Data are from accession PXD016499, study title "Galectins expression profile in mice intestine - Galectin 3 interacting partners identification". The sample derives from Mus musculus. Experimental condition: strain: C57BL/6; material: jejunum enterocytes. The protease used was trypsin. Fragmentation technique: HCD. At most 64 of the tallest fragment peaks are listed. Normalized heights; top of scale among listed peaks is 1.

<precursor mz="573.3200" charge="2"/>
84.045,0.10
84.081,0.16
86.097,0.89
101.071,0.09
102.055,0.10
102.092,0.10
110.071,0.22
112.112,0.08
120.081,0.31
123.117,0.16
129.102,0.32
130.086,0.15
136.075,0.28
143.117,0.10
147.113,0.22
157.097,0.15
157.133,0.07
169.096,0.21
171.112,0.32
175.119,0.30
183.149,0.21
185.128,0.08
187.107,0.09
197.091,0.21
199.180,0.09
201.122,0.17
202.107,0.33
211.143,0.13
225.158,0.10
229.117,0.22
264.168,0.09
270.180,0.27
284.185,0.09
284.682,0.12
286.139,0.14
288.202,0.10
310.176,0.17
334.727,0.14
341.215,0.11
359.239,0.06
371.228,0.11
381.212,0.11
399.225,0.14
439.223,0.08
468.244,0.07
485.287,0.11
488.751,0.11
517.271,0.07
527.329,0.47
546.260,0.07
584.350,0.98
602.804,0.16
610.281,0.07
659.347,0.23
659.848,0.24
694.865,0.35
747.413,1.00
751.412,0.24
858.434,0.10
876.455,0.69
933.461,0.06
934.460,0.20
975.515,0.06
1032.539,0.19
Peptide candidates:
* LGVEYGPAAIR | high
Modified residues: none
Theoretical neutral mass: 1144.6241 Da
Mass error: +1.2 ppm
Intensity explained: 59%
Bonds covered: 9 of 10
Neutral mass: 1144.625 Da
Stretches of unproven order: P7-A8
Peak identities: [(747.413, "y7"), (584.350, "y6"), (86.097, "imm(L/I)"), (876.455, "y8"), (527.329, "y5"), (171.112, "b2"), (129.102, "GV-CO internal"), (175.119, "y1"), (136.075, "imm(Y)"), (270.180, "b3"), (229.117, "VE internal"), (169.096, "PA internal"), (1032.539, "y10"), (201.122, "VE-CO internal"), (157.097, "GV internal"), (286.139, "GVE internal"), (399.225, "b4"), (371.228, "a4"), (381.212, "b4-H2O"), (84.045, "imm(E-H2O)"), (143.117, "a2"), (102.055, "imm(E)"), (288.202, "y2"), (858.434, "b9"), (264.168, "y5^2+"), (185.128, "AI internal"), (157.133, "AI-CO internal"), (359.239, "y3"), (975.515, "y9")]